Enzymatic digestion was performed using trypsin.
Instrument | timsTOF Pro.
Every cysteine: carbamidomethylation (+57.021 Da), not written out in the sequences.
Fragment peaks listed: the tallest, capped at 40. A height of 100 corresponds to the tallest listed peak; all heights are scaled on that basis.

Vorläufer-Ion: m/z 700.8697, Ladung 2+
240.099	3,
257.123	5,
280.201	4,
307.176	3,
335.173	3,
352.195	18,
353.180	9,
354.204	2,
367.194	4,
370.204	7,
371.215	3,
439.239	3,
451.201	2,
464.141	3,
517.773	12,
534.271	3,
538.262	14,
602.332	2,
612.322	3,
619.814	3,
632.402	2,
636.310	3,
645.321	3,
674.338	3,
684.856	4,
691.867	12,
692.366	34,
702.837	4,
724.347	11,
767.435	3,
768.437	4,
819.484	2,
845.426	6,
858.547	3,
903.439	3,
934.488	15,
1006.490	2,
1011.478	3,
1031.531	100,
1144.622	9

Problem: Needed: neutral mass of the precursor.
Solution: Mass (neutral) 1399.725 Da, computed as (m/z − 1.00728) × 2.

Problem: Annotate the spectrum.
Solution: 240.10 (b2-NH3); 257.12 (b2); 352.20 (b3-H2O); 353.18 (b3-NH3); 367.19 (y3); 370.20 (b3); 538.26 (y5); 691.87 (prec-H2O^2); 692.37 (prec-NH3^2); 724.35 (y6); 934.49 (y8); 1031.53 (y9); 1144.62 (y10)

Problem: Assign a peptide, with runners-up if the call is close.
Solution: QQLPPLWGNYGK, probability 0.99

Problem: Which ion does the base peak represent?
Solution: That peak, m/z 1031.531, is y9: the last 9 residues (PPLWGNYGK), charge 1+.

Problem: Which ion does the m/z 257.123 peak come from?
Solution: The ion b2 accounts for m/z 257.123: the first 2 residues (QQ), charge 1+.

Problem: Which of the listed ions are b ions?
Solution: b2 and b3.

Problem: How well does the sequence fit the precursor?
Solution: Calculated m/z 700.8697 implies an error of 0.0 ppm.